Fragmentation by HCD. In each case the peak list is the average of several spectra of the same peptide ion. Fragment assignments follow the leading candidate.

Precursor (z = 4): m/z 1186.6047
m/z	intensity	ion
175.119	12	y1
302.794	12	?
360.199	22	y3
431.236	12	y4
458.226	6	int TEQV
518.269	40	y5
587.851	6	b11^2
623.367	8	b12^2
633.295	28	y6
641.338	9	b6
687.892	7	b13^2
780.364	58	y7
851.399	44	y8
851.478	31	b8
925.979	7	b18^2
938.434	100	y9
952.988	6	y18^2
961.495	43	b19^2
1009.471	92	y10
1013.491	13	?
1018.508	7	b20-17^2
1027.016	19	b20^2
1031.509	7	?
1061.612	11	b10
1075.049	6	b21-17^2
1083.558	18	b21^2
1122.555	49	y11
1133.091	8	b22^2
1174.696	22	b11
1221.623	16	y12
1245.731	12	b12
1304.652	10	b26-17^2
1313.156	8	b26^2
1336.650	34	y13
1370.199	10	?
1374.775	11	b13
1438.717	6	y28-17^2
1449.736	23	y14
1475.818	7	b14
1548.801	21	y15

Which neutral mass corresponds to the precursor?
4742.390 Da; that is (m/z − 1.00728) times 4.

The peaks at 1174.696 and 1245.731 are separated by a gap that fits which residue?
Gap of 71.035 observed, consistent with residue mass 71.037 for alanine (A).

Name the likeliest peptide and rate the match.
{"LDAQGRPIPLIAETGGM(ox)NAMIVDSSALTEQVVIDVLASAFDSAGQR": "good, 95%"}